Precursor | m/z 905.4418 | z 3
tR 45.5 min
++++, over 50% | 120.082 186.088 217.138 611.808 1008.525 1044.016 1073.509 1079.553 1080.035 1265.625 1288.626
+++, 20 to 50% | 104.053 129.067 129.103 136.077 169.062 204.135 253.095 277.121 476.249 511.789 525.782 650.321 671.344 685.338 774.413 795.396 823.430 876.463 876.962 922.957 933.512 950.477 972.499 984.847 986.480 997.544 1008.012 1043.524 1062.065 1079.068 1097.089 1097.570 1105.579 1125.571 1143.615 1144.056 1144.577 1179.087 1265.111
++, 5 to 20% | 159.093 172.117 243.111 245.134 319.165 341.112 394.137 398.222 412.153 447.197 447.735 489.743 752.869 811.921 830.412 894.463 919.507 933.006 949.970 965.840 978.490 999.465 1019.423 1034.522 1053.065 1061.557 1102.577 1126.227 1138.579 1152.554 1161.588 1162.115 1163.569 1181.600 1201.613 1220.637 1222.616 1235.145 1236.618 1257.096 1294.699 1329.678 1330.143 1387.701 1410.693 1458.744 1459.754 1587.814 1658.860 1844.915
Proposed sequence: GQGDAEAAAVWAEAVSKSPDFFGFTR (99%)
Chemical formula: C122H176N32O39; Monoisotopic mass: 2713.2772 Da; Precursor mass error: +9.7 ppm; Intensity explained: 25%; Cleavages seen: 13 of 25; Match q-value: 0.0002; Measured neutral mass: 2713.304 Da; Residues the ladder does not order: G1-Q2, A5-A7, W11-E13, P19-R26
Fragment matches: 120.08 (imm. F); 159.09 (imm. W); 169.06 (b2-NH3+); 186.09 (b2+); 243.11 (b3+); 341.11 (b4-NH3+); 412.15 (b5-NH3+); 922.96 (y16++); 972.50 (y17++); 986.48 (y8+); 1008.01 (y18++); 1034.52 (y19-H2O++); 1043.52 (y19++); 1073.51 (y9+); 1179.09 (y22++); 1201.61 (y10+); 1236.62 (y23++); 1265.11 (y24++); 1288.63 (y11+); 1387.70 (y12+); 1458.74 (y13+); 1459.75 (y13+ isotope); 1844.92 (y16+)
Likely co-fragmented peptide: MIIGRDHAGVGDFYGMFEAQEIFDRIPYADGK [z=4] - 204.14 (y2+); 245.13 (b2+); 319.17 (y3+); 650.32 (y6+); 823.43 (b7+); 894.46 (b8+); 919.51 (y8+); 1181.60 (y10+)

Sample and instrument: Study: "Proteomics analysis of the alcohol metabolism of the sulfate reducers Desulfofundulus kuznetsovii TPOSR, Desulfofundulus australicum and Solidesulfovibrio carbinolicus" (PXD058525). Experimental condition: material: cells; genotype: wild type; treatment: electron donor: ethanol; dose: 20 mM; medium: sulfate basal medium with cobalt and vitamin B12; time: mid-exponential phase. Cleavage enzyme: trypsin. Setup: Orbitrap Exploris 480, HCD.